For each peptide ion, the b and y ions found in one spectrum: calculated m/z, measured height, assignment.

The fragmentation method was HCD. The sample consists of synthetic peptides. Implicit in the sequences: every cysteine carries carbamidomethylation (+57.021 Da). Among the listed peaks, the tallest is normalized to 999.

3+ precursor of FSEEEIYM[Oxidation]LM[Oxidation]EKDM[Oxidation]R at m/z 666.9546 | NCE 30
175.119,524[y1] 235.108,807[b2] 322.154,759[y2] 551.240,161[y8^2] 632.772,999[y9^2]
689.314,617[y10^2] 694.319,158[y5] 753.836,630[y11^2] 818.357,538[y12^2] 882.878,524[y13^2]
926.394,749[y14^2]

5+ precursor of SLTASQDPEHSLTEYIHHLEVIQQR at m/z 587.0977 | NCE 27
175.119,59[y1] 201.123,439[b2] 272.664,50[y4^2] 302.171,71[b3] 303.178,106[y2]
322.198,36[y5^2] 431.236,397[y3] 511.791,103[y8^2] 544.320,155[y4] 555.962,31[y13^3]
580.320,191[y9^2] 588.299,235[b6] 636.862,79[y10^2] 643.389,83[y5] 668.353,105[y16^3]
718.394,145[y11^2] 743.719,412[y18^3] 772.431,94[y6] 782.061,336[y19^3] 782.915,73[y12^2]
824.747,148[y20^3] 833.439,165[y13^2] 853.758,999[y21^3] 877.437,111[y22^3] 885.515,86[y7]
889.981,28[y14^2] 933.497,124[y15^2] 1002.026,41[y16^2] 1022.574,54[y8] 1115.074,31[y18^2]

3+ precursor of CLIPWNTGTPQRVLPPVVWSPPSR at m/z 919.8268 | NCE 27
274.122,484[b2] 387.206,139[b3] 561.309,360[y10^2] 818.935,54[b14^2] 828.436,48[y7]
857.991,130[y15^2] 937.026,78[y17^2] 987.550,77[y18^2] 1024.557,76[y9] 1044.571,147[y19^2]
1121.610,294[y10] 1137.611,125[y20^2] 1186.137,999[y21^2] 1242.679,95[y22^2]

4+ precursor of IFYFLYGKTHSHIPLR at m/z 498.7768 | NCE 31
175.119,243[y1] 261.160,274[b2] 288.203,60[y2] 318.203,43[y5^2] 361.719,60[y6^2]
385.256,482[y3] 424.223,155[b3] 424.225,155[b10^3] 453.236,32[b11^3] 474.605,98[y12^3]
480.772,107[y8^2] 498.340,710[y4] 523.628,194[y13^3] 544.820,54[y9^2] 571.292,151[b4]
573.331,579[y10^2] 577.982,265[y14^3] 627.005,218[y15^3] 635.399,103[y5] 654.862,999[y11^2]
711.404,909[y12^2] 784.938,671[y13^2] 859.490,142[y7] 866.470,111[y14^2] 960.537,136[y8]
1704.890,34[b14]

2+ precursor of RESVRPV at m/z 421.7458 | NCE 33
215.139,999[y2] 286.151,123[b2] 314.680,633[b5^2] 363.206,71[b6^2] 371.240,44[y3]
373.183,250[b3] 470.309,69[y4] 472.251,493[b4] 557.341,425[y5] 628.353,35[b5]
686.383,399[y6]

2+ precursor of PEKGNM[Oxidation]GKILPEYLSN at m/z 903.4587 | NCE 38
133.061,169[y1] 220.093,303[y2] 227.103,999[b2] 333.177,34[y3] 355.198,94[b3]
412.219,43[b4] 429.711,39[b8^2] 486.253,34[b9^2] 496.240,25[y4] 526.262,83[b5]
542.795,49[b10^2] 655.842,36[b12^2] 673.297,23[b6] 722.336,85[y6] 730.319,38[b7]
737.374,38[b13^2] 835.420,34[y7] 858.414,100[b8] 971.498,79[b9] 1084.582,127[b10]

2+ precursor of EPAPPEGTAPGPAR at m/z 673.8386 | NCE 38
175.119,144[y1] 227.103,185[b2] 246.156,17[y2] 298.140,25[b3] 343.209,27[y3]
395.193,39[b4] 400.230,34[y4] 428.220,23[y9^2] 476.746,338[y10^2] 497.283,417[y5]
525.272,999[y11^2] 568.320,126[y6] 669.368,70[y7] 726.389,469[y8] 855.432,218[y9]
952.485,771[y10] 1049.537,257[y11] 1120.575,88[y12]

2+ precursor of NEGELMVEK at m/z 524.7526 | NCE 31
147.113,198[y1] 244.093,265[b2] 276.155,157[y2] 301.114,33[b3] 375.224,195[y3]
430.157,25[b4] 506.264,292[y4] 619.348,290[y5] 748.391,109[y6] 805.412,999[y7]
934.455,83[y8]

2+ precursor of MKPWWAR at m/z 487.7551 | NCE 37
175.119,108[y1] 246.156,35[y2] 260.143,33[b2] 358.187,127[y5^2] 422.235,13[y6^2]
432.235,206[y3] 618.315,261[y4] 715.367,999[y5] 843.462,24[y6]